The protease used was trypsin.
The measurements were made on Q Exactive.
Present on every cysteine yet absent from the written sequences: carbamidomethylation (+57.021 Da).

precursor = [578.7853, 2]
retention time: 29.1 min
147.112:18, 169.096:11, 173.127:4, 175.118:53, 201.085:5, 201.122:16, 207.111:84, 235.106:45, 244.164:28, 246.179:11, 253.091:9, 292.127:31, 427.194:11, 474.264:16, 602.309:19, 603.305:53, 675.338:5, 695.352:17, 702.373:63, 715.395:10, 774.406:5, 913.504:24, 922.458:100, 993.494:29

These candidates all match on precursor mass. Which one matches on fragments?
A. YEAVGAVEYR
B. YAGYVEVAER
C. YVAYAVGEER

Option B: YAGYVEVAER.

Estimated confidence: confident
Fragment matches: y1 = 175.12, internal AE = 201.09, a2 = 207.11, b2 = 235.11, b3 = 292.13, y4 = 474.26, y5 = 603.31, y6 = 702.37, y8 = 922.46, y9 = 993.49